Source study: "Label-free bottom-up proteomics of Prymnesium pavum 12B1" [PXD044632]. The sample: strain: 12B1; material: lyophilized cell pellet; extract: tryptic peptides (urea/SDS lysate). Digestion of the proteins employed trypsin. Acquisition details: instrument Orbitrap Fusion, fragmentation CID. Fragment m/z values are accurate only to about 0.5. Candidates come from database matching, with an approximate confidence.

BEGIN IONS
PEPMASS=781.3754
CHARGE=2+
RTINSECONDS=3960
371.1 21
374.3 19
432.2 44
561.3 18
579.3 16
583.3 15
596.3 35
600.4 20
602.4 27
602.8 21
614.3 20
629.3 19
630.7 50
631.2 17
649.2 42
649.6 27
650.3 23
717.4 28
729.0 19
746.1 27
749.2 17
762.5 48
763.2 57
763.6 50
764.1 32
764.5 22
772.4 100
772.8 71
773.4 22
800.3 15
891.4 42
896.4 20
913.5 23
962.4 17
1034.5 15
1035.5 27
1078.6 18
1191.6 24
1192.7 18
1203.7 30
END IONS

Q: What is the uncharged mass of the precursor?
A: In daltons, 1560.736, from (m/z − 1.00728) × 2.

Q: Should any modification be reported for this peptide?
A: The answer is yes: oxidation on M11.

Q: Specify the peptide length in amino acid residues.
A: 15 amino acid residues.

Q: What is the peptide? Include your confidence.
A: AGELNDAELGM[Oxidation]ANLK [secure, 99%]

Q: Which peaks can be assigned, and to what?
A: precursor-H2O++ (772.4), y7 (762.5), y8 (891.4), y6 (649.2), y11++ (596.3), y13++ (717.4), y14++ (746.1), y11 (1191.6), b9 (913.5), b4 (371.1), b9-NH3 (896.4), b6 (600.4), y3 (374.3), y11 iso1 (1192.7), y9 (962.4), b8 (800.3), b6-NH3 (583.3)

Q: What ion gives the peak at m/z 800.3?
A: The signal at m/z 800.3 corresponds to b8, namely the first 8 residues (AGELNDAE), charge 1+.

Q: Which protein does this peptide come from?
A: STI1 domain-containing protein (AB1Y20_018461, A0AB34JSD3), residues 162 to 176.